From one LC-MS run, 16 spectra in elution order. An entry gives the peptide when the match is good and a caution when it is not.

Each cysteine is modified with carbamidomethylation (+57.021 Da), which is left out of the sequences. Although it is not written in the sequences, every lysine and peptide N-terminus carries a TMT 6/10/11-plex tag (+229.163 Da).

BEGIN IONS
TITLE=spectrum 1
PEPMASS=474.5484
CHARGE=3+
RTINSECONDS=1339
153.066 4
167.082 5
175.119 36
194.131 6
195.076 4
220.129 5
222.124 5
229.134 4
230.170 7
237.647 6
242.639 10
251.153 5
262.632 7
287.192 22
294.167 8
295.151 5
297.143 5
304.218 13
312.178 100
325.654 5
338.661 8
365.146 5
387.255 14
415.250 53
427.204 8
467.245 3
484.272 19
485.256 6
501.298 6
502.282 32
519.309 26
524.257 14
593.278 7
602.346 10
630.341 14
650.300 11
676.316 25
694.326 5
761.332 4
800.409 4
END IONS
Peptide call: GQSQTS[Phospho]PDHR
Estimated probability: 98%
Labelled peaks: 175.119 y1; 230.170 whole tag; 262.632 y4 2+; 287.192 b1; 294.167 y2-H2O; 295.151 y2-NH3; 297.143 y5-H3PO4 2+; 312.178 y2; 387.255 a2; 415.250 b2; 427.204 y3; 484.272 b3-H2O; 485.256 b3-NH3; 502.282 b3; 524.257 y4; 593.278 y5-H3PO4; 602.346 a4; 630.341 b4; 694.326 y6-H3PO4; 800.409 b6-H3PO4

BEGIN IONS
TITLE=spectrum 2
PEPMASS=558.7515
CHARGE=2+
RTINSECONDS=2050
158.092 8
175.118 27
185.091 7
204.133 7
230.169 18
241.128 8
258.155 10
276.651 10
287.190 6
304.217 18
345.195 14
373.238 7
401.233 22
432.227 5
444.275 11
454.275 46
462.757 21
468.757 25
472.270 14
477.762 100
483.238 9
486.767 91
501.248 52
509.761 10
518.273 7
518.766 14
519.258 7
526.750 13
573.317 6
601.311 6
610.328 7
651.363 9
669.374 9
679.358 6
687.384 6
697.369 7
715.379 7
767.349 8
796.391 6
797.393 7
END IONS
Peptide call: DSS[Phospho]PVM[Oxidation]R
Estimated probability: 98%
Labelled peaks: 158.092 y1-NH3; 175.118 y1; 230.169 whole tag; 258.155 y2-CH4SO; 345.195 b1; 432.227 b2; 454.275 y4-CH4SO; 501.248 b3-H3PO4; 509.761 parent-H3PO4 2+; 518.273 y4; 526.750 parent-CH4SO 2+; 697.369 b5-H3PO4

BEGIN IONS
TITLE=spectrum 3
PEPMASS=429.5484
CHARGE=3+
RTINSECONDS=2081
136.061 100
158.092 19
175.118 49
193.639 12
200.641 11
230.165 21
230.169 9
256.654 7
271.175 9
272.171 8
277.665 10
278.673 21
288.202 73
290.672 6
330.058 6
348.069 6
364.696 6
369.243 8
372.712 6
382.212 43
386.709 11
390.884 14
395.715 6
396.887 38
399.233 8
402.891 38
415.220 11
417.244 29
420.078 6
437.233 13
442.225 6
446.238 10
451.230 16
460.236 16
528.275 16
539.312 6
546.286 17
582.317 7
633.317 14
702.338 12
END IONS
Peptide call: RTS[Phospho]SEELR
Estimated probability: 90%
Could also be: RT[Phospho]SSEELR 10%
Labelled peaks (first sequence): 158.092 y1-NH3; 175.118 y1; 193.639 b1 2+; 230.169 whole tag; 271.175 y2-NH3; 278.673 b3-H3PO4 2+; 288.202 y2; 386.709 b5-H3PO4 2+; 396.887 parent-H3PO4 3+; 399.233 y3-H2O; 417.244 y3; 451.230 b6-H3PO4 2+; 528.275 y4-H2O; 546.286 y4; 633.317 y5; 702.338 y6-H3PO4

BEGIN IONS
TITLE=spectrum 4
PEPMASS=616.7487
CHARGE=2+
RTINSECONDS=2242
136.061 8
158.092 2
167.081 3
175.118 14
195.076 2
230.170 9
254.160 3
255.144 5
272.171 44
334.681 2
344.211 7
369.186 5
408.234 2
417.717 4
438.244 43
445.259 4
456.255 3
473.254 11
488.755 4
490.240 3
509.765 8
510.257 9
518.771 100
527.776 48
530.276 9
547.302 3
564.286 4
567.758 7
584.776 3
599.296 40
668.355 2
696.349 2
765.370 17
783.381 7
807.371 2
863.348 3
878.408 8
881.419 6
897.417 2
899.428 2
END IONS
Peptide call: NEGS[Phospho]PS[Phospho]PR
Estimated probability: 99%
Labelled peaks: 158.092 y1-NH3; 175.118 y1; 230.170 whole tag; 254.160 y2-H2O; 255.144 y2-NH3; 272.171 y2; 344.211 b1; 438.244 y4-H3PO4; 445.259 a2; 473.254 b2; 530.276 b3; 567.758 parent-H3PO4 2+; 599.296 b4-H3PO4; 696.349 b5-H3PO4; 863.348 b6-H3PO4

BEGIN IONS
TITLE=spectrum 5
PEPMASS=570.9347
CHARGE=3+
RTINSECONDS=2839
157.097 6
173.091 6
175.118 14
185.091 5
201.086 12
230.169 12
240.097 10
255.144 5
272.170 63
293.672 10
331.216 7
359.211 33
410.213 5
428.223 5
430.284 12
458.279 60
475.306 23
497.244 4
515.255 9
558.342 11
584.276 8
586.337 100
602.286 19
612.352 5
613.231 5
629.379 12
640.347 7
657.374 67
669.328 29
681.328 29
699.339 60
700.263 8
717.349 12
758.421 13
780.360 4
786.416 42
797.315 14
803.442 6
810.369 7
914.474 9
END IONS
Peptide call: EVQAEQPSSSS[Phospho]PR
Estimated probability: 90%
Could also be: EVQAEQPSSS[Phospho]SPR 5%
Labelled peaks (first sequence): 157.097 int(PS-CO); 173.091 int(AE-CO); 175.118 y1; 185.091 int(PS); 201.086 int(AE); 230.169 whole tag; 255.144 y2-NH3; 272.170 y2; 331.216 a1; 359.211 b1; 428.223 y4-H3PO4; 430.284 a2; 458.279 b2; 515.255 y5-H3PO4; 558.342 a3; 586.337 b3; 602.286 y6-H3PO4; 613.231 y5; 629.379 a4; 640.347 b4-NH3; 657.374 b4; 699.339 y7-H3PO4; 700.263 y6; 758.421 a5; 786.416 b5; 797.315 y7; 914.474 b6

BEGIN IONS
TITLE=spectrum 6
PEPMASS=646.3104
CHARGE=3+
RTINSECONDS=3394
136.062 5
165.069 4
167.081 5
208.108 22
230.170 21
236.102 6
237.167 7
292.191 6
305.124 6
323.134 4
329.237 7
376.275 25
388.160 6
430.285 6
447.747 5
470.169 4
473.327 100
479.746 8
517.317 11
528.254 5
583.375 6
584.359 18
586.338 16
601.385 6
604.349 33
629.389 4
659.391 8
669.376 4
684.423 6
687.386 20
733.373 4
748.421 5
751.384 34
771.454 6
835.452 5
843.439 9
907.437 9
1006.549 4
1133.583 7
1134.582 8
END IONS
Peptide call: VTSSM[Oxidation]SS[Phospho]PSM[Oxidation]QPK
Estimated probability: 85%
Could also be: VTSSM[Oxidation]S[Phospho]SPSM[Oxidation]QPK 15%
Labelled peaks (first sequence): 230.170 whole tag; 237.167 y2 2+; 329.237 b1; 376.275 y1; 430.285 b2; 473.327 y2; 517.317 b3; 583.375 y3-H2O; 584.359 y3-NH3; 586.338 b4-H2O; 601.385 y3; 604.349 b4; 684.423 y4-CH4SO; 687.386 b5-CH4SO; 733.373 b5-H2O; 748.421 y4; 751.384 b5; 771.454 y5-CH4SO; 835.452 y5; 907.437 b7-H3PO4

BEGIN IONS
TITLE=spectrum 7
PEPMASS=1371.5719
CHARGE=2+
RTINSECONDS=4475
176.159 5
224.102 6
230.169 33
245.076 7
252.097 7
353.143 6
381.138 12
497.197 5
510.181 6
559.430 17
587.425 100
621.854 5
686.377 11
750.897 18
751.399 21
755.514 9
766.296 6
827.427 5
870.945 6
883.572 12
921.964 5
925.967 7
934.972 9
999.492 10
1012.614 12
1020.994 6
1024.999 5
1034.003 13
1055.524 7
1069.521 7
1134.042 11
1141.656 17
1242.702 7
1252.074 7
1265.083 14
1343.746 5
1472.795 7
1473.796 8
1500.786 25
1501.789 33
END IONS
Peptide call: KPAQEETEETS[Phospho]SQES[Phospho]AEED
Estimated probability: 25%
Could also be: KPAQEETEETSS[Phospho]QES[Phospho]AEED 25%; KPAQEETEETS[Phospho]S[Phospho]QESAEED 15%; KPAQEETEET[Phospho]SSQES[Phospho]AEED 10%
Labelled peaks (first sequence): 230.169 whole tag; 245.076 y2-H2O; 559.430 a1; 587.425 b1; 750.897 b9 2+; 751.399 b9 2+ 13C; 755.514 b3; 883.572 b4; 1012.614 b5; 1141.656 b6; 1242.702 b7; 1472.795 a9; 1473.796 a9 13C; 1500.786 b9; 1501.789 b9 13C

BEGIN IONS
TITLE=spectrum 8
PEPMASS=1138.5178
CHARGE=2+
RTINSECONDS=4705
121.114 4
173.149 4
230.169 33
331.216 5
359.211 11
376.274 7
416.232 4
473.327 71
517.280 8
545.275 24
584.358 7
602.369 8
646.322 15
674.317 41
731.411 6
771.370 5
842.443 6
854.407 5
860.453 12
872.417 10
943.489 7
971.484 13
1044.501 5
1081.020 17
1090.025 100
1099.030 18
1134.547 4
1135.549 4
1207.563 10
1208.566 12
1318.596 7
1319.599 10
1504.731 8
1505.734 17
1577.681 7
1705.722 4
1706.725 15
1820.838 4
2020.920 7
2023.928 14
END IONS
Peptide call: EGEEPTVYS[Phospho]DEEEPK
Estimated probability: 99%
Labelled peaks: 230.169 whole tag; 331.216 a1; 359.211 b1; 376.274 y1; 416.232 b2; 473.327 y2; 517.280 a3; 545.275 b3; 584.358 y3-H2O; 602.369 y3; 646.322 a4; 674.317 b4; 731.411 y4; 771.370 b5; 842.443 y5-H2O; 854.407 b6-H2O; 860.453 y5; 872.417 b6; 943.489 a7; 971.484 b7; 1044.501 y7-H3PO4; 1134.547 b8; 1135.549 b8 13C; 1207.563 y8-H3PO4; 1208.566 y8-H3PO4 13C; 1318.596 b10-H3PO4; 1319.599 b10-H3PO4 13C; 1504.731 y11-H3PO4; 1705.722 b13-H3PO4

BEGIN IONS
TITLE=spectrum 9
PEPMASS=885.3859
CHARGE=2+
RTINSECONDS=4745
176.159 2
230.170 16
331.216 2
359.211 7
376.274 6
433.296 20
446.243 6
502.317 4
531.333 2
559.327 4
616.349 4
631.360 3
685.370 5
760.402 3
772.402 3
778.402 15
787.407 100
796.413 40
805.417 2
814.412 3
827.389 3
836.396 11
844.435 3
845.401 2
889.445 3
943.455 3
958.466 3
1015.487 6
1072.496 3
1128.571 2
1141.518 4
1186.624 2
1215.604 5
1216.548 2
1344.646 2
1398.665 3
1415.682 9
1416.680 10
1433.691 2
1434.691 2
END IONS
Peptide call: ESLGS[Phospho]EEES[Phospho]GK
Estimated probability: 99%
Labelled peaks: 230.170 whole tag; 331.216 a1; 359.211 b1; 376.274 y1; 433.296 y2; 446.243 b2; 502.317 y3-H3PO4; 531.333 a3; 559.327 b3; 616.349 b4; 631.360 y4-H3PO4; 685.370 b5-H3PO4; 760.402 y5-H3PO4; 814.412 b6-H3PO4; 836.396 parent-H3PO4 2+; 889.445 y6-H3PO4; 943.455 b7-H3PO4; 1072.496 b8-H3PO4

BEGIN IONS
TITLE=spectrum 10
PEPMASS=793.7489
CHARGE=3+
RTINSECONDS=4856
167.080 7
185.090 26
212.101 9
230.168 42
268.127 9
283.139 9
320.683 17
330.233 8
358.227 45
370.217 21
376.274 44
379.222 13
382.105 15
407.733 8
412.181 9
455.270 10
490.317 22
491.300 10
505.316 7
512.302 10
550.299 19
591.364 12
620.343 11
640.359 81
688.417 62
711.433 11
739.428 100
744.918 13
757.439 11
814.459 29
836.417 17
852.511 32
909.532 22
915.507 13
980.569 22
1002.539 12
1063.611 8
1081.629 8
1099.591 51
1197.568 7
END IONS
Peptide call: QPGQVIGATTPSTGS[Phospho]PTNK
Estimated probability: 99%
Labelled peaks: 167.080 int(PS-H2O); 185.090 int(PS); 230.168 whole tag; 283.139 int(PGQ); 330.233 a1; 358.227 b1; 376.274 y1; 379.222 y5-H3PO4 2+; 407.733 y6-H3PO4 2+; 490.317 y2; 512.302 b3; 550.299 y9-H3PO4 2+; 591.364 y3; 640.359 b4; 688.417 y4; 711.433 a5; 739.428 b5; 757.439 y5-H3PO4; 814.459 y6-H3PO4; 852.511 b6; 909.532 b7; 915.507 y7-H3PO4; 980.569 b8; 1002.539 y8-H3PO4; 1063.611 b9-H2O; 1099.591 y9-H3PO4; 1197.568 y9

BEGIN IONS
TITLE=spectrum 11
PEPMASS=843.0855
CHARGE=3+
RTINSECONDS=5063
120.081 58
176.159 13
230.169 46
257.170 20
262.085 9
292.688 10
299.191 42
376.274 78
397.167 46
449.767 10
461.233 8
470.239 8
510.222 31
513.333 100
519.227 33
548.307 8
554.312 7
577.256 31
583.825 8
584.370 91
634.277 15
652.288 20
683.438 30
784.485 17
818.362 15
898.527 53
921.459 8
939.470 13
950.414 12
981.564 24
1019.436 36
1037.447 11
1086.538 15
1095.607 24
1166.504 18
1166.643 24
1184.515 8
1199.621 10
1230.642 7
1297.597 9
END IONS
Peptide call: S[Phospho]PTGPSNSFLANM[Oxidation]GGTVAHK
Estimated probability: 99%
Labelled peaks: 120.081 immonium F; 230.169 whole tag; 257.170 y2 2+; 262.085 int(NM[Oxidation]); 292.688 y3 2+; 376.274 y1; 397.167 b1; 449.767 y7 2+; 513.333 y2; 554.312 b4-H3PO4; 577.256 b3-H2O; 584.370 y3; 634.277 b4-H2O; 652.288 b4; 683.438 y4; 784.485 y5; 818.362 b6-H2O; 898.527 y7; 939.470 b8-H3PO4; 950.414 b7; 981.564 y8-CH4SO; 1019.436 b8-H2O; 1037.447 b8; 1086.538 b9-H3PO4; 1095.607 y9-CH4SO; 1166.504 b9-H2O; 1166.643 y10-CH4SO; 1184.515 b9; 1199.621 b10-H3PO4; 1230.642 y10; 1297.597 b10

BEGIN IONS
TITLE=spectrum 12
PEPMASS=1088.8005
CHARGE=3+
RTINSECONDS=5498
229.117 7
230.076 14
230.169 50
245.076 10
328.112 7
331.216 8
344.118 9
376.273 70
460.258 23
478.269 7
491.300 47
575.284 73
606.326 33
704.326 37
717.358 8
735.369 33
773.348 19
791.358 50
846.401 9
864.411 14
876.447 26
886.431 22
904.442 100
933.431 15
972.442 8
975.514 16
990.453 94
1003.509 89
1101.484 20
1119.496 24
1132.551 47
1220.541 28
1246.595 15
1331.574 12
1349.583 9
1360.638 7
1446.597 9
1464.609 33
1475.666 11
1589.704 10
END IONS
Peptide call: TEDESLVENNDNIDETEGS[Phospho]EEDDK
Estimated probability: 99%
Labelled peaks: 229.117 int(VE); 230.076 int(ND); 230.169 whole tag; 245.076 int(ED); 331.216 b1; 344.118 int(NND); 376.273 y1; 460.258 b2; 491.300 y2; 575.284 b3; 606.326 y3; 704.326 b4; 717.358 y4-H2O; 735.369 y4; 773.348 b5-H2O; 791.358 b5; 846.401 y5-H2O; 864.411 y5; 876.447 a6; 886.431 b6-H2O; 904.442 b6; 933.431 y6-H3PO4; 975.514 a7; 990.453 y7-H3PO4; 1003.509 b7; 1119.496 y8-H3PO4; 1132.551 b8; 1220.541 y9-H3PO4; 1246.595 b9; 1349.583 y10-H3PO4; 1360.638 b10; 1464.609 y11-H3PO4; 1475.666 b11; 1589.704 b12

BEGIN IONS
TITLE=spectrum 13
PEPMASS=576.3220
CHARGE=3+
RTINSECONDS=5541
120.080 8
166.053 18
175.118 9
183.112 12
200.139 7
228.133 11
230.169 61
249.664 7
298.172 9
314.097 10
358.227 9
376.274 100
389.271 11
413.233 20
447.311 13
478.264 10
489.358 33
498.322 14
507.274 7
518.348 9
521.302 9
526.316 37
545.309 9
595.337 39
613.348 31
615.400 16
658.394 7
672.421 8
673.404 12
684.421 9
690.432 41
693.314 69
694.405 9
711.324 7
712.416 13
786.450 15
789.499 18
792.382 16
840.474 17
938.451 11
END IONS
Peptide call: GGS[Phospho]ISVQVNSIK
Estimated probability: 99%
Labelled peaks: 200.139 int(VQ-CO); 228.133 int(VQ); 230.169 whole tag; 376.274 y1; 413.233 b3-H3PO4; 489.358 y2; 526.316 b4-H3PO4; 613.348 b5-H3PO4; 672.421 y4-H2O; 673.404 y4-NH3; 690.432 y4; 693.314 b5-H2O; 711.324 b5; 712.416 b6-H3PO4; 789.499 y5; 792.382 b6-H2O; 840.474 b7-H3PO4; 938.451 b7

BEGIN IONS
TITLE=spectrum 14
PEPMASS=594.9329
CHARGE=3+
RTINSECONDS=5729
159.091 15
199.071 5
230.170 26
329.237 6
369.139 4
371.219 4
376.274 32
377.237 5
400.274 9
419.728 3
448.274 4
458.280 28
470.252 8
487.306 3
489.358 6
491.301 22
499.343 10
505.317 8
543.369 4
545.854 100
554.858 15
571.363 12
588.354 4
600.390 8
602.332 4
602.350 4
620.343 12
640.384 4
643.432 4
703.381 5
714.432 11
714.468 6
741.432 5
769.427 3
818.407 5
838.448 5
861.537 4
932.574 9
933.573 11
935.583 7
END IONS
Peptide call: VELS[Phospho]ES[Phospho]EEDK
Estimated probability: 99%
Labelled peaks: 230.170 whole tag; 329.237 b1; 376.274 y1; 458.280 b2; 491.301 y2; 543.369 a3; 571.363 b3; 602.332 y3-H2O; 620.343 y3; 640.384 b4-H3PO4; 769.427 b5-H3PO4; 818.407 y5-H3PO4

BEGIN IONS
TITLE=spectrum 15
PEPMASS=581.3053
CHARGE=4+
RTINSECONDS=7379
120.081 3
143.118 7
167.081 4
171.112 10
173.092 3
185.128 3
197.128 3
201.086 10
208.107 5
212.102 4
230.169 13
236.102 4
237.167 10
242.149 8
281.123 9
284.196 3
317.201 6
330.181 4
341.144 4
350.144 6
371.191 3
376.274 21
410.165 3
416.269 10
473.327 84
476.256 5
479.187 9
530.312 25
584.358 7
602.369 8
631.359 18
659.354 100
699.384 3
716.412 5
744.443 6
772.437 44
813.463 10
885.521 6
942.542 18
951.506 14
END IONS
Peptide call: SVNEILGLAESS[Phospho]PNEPK
Estimated probability: 75%
Could also be: SVNEILGLAES[Phospho]SPNEPK 25%
Labelled peaks (first sequence): 143.118 int(LG-CO); 171.112 int(LG); 173.092 int(AE-CO); 185.128 int(LA); 201.086 int(AE); 212.102 int(PN); 230.169 whole tag; 237.167 y2 2+; 242.149 int(GLA); 284.196 int(ILG); 317.201 b1; 341.144 int(PNE); 371.191 int(GLAE); 376.274 y1; 416.269 b2; 473.327 y2; 530.312 b3; 584.358 y3-H2O; 602.369 y3; 631.359 a4; 659.354 b4; 699.384 y4-NH3; 716.412 y4; 744.443 a5; 772.437 b5; 813.463 y5; 885.521 b6; 942.542 b7

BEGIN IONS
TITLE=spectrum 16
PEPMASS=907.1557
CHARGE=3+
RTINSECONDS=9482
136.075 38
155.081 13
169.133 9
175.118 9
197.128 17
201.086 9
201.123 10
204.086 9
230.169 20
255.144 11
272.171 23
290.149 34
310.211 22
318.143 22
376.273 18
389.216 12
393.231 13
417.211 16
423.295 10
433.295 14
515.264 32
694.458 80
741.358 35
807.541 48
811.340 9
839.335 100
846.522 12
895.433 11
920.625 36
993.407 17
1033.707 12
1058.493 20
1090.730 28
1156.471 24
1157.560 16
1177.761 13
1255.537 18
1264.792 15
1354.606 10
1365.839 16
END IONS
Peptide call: SES[Phospho]PEPGYVVTSSGLLLPVLLPR
Estimated probability: 95%
Could also be: S[Phospho]ESPEPGYVVTSSGLLLPVLLPR 5%
Labelled peaks (first sequence): 136.075 immonium Y; 155.081 int(PG); 169.133 int(PV-CO); 175.118 y1; 197.128 int(PV); 201.123 int(VT); 230.169 whole tag; 255.144 y2-NH3; 272.171 y2; 310.211 int(LPV); 318.143 int(PGY); 417.211 int(PGYV); 423.295 int(LLPV); 515.264 b3-H3PO4; 694.458 y6; 741.358 b5-H3PO4; 807.541 y7; 811.340 a5; 839.335 b5; 895.433 b7-H3PO4; 920.625 y8; 993.407 b7; 1033.707 y9; 1058.493 b8-H3PO4; 1090.730 y10; 1156.471 b8; 1157.560 b9-H3PO4; 1177.761 y11; 1255.537 b9; 1264.792 y12; 1354.606 b10; 1365.839 y13

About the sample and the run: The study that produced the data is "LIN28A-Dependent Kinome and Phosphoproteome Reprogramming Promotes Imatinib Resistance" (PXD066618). The material is from Homo sapiens. The study compares the proteome and phosphoproteome of the K562 chronic myeloid leukemia cell line with an imatinib-resistant derivative (ImR), cultured with or without imatinib, to find mediators of tyrosine kinase inhibitor resistance. Further TMT plexes compare ImR cells with LIN28A shRNA knockdown against scrambled control, and K562 cells overexpressing LIN28A against empty vector. Each run is a high-pH fraction of one multiplexed TMT-11plex pool, so conditions are mixed within each run. SP3 cleanup, LysC/trypsin digestion, TMT-11plex labelling with pervanadate-treated pTyr booster channel; SH2-superbinder pTyr enrichment then Ti4+-IMAC pSer/pThr enrichment; high-pH reversed-phase fractionation; nanoLC C18 on a Q Exactive Plus in DDA mode. Conditions of this sample: material: cells; medium: IMDM with GlutaMAX and 10% fetal bovine serum; extract: pSer/pThr phosphopeptides (Ti4+-IMAC). Enzymatic digestion was performed using trypsin. The measurements used Q Exactive Plus as the mass spectrometer and HCD for fragmentation.